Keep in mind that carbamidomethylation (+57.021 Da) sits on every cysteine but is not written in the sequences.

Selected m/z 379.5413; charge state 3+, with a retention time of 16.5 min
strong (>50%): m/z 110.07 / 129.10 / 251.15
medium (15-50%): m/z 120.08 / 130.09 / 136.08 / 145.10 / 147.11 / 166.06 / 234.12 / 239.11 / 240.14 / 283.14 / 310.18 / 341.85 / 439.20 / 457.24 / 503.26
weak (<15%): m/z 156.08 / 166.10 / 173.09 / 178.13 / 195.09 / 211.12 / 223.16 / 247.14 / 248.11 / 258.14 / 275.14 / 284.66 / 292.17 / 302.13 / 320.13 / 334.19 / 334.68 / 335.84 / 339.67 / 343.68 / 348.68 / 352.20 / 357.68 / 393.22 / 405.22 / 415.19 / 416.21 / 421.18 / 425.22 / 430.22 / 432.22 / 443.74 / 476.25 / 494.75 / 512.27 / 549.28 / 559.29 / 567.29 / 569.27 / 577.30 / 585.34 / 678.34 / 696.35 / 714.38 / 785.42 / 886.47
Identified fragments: 147.11 (y1) | 310.18 (y2) | 457.24 (y3) | 585.34 (y4) | 714.38 (y5) | 785.42 (y6) | 393.22 (y6++) | 886.47 (y7) | 443.74 (y7++) | 512.27 (y8++) | 341.85 (y8+++) | 251.15 (b2) | 352.20 (b3) | 129.10 (y1-H2O) | 130.09 (y1-NH3) | 284.66 (y4-NH3++) | 503.26 (y8-H2O++) | 334.19 (b3-H2O) | 223.16 (a2) | 145.10 (internal TA-CO) | 173.09 (internal TA) | 211.12 (internal HT-CO) | 239.11 (internal HT) | 302.13 (internal TAE) | 476.25 (internal AEKF) | 110.07 (Imm-H) | 120.08 (Imm-F) | 136.08 (Imm-Y)
Proposed peptides:
1. IHTAEKFYK, high
PTMs: none
Precursor error: -0.5 ppm
Explained intensity: 68%
Bond coverage: 8 of 8
Order not shown by the fragments: none

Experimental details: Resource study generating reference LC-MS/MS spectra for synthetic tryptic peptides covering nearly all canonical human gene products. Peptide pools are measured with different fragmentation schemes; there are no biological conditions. Experimental condition: run type: standard. Fragmentation method: HCD. These are synthetic peptides, not a digest.